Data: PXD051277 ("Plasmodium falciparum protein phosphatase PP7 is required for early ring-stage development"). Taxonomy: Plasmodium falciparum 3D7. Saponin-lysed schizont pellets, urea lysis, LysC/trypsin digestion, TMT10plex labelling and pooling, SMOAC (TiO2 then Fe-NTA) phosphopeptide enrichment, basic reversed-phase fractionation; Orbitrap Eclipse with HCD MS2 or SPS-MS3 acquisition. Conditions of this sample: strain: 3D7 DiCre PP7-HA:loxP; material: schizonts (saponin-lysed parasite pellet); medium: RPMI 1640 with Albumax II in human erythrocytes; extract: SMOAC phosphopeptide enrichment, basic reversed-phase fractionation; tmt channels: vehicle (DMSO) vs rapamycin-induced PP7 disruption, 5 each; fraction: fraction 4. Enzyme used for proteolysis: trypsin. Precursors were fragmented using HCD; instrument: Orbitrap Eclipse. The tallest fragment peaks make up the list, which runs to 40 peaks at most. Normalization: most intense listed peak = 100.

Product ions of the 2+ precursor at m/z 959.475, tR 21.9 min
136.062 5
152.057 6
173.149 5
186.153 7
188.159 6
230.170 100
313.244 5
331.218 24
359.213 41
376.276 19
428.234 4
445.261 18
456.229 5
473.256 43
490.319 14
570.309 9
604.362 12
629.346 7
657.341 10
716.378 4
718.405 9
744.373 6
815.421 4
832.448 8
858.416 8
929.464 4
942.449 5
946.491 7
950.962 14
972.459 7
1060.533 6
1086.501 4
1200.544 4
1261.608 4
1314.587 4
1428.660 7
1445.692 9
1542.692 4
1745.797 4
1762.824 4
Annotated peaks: 376.276 y1 +K[TMT6plex], 490.319 y2 +N, 604.362 y3 +N, 718.405 y4 +N, 832.448 y5 +N, 946.491 y6 +N, 1060.533 y7 +N, 1261.608 y9 +SN, 1445.692 y11 +PS, 359.213 b1 +[TMT6plex]-E, 473.256 b2 +N, 570.309 b3 +P, 657.341 b4 +S, 744.373 b5 +S, 858.416 b6 +N, 972.459 b7 +N, 1086.501 b8 +N, 1200.544 b9 +N, 1314.587 b10 +N, 815.421 y5-NH3, 929.464 y6-NH3, 1428.660 y11-NH3, 456.229 b2-NH3, 331.218 a1, 445.261 a2, 629.346 a4, 716.378 a5, 950.962 precursor-NH3++, 230.170 whole tag
Ranked matches:
  [TMT6plex]-ENPSSNNNNNNNK[TMT6plex] [firm, 99%]
Modified residues: a TMT 6/10/11-plex tag on the N-terminus and a TMT 6/10/11-plex tag on K13; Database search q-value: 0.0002; Organism: Plasmodium falciparum; Measured neutral mass: 1916.935 Da; Residues whose order the peaks leave open: none